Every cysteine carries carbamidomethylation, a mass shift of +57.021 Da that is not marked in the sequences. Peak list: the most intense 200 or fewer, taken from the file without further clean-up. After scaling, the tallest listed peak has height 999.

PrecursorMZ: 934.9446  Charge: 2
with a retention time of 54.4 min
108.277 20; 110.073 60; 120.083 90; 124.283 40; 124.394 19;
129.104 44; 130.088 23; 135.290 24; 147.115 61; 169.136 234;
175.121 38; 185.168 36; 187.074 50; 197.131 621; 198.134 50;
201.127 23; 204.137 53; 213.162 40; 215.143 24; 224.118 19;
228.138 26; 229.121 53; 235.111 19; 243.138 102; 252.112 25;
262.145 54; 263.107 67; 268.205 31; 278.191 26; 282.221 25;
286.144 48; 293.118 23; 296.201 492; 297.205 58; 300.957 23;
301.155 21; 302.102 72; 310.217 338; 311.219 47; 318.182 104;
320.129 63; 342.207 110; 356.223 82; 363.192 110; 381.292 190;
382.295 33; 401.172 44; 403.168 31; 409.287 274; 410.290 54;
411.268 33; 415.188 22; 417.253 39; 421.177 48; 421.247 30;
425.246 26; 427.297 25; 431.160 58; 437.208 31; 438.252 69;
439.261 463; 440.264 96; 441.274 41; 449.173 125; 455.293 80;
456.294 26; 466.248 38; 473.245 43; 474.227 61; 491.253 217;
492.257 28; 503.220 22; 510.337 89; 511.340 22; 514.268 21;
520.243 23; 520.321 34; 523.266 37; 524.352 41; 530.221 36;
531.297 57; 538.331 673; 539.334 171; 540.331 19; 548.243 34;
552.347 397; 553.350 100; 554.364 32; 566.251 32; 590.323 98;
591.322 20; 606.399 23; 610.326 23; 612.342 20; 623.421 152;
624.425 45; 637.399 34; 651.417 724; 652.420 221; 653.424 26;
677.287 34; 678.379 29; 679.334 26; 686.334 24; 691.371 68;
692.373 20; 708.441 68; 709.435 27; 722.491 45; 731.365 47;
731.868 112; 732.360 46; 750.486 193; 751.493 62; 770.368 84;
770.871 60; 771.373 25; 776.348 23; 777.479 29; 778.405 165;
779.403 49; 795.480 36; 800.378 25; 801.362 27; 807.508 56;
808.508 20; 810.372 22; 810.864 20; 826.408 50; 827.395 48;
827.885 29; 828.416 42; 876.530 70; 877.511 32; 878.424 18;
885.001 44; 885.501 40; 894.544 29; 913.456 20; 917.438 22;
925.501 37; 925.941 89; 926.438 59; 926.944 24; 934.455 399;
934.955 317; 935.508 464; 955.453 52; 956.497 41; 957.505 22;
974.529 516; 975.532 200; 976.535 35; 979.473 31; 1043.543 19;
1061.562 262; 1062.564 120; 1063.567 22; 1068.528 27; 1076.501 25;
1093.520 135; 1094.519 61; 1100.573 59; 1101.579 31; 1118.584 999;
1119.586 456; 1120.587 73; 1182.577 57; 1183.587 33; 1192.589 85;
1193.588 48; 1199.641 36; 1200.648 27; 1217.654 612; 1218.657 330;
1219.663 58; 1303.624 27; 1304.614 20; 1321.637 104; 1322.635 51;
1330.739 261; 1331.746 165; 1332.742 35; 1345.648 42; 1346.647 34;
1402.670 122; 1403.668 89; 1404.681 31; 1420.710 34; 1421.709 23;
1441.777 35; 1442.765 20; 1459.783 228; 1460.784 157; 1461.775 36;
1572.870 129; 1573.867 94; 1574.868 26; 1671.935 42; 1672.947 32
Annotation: 147.12 = y1+ +K; 204.14 = y2+ +G; 318.18 = y3+ +N; 417.25 = y4+ +V; 531.30 = y5+ +N; 979.47 = y9+; 1093.52 = y10+ +N; 1192.59 = y11+ +V; 1321.64 = y12+ +E; 1420.71 = y13+ +V; 263.11 = b2+ +FD; 320.13 = b3+ +G; 449.17 = b4+ +E; 548.24 = b5+ +V; 677.29 = b6+ +E; 129.10 = y1-H2O+; 130.09 = y1-NH3+; 301.16 = y3-NH3+; 514.27 = y5-NH3+; 1076.50 = y10-NH3+; 1303.62 = y12-H2O+; 431.16 = b4-H2O+; 235.11 = a2+; 421.18 = a4+; 925.94 = prec-H2O++; 120.08 = imm F; 926.44 = prec-H2O++ isotope; 926.94 = prec-H2O++ 2nd isotope; 1094.52 = y10+ isotope; 1193.59 = y11+ isotope; 1322.64 = y12+ isotope; 1421.71 = y13+ isotope
Proposed peptide: FDGEVEVND(-h2o)GFFNVNGK
Chance of being right: 35%
Neutral mass: 1867.875 Da

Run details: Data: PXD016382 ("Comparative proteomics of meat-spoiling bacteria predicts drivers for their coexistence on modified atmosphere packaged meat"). The sample: material: bacterial cells; medium: meat simulation medium; time: exponential growth phase. Protein cleavage by trypsin. The fragmentation method was HCD, and the measurements were made on Q Exactive HF-X.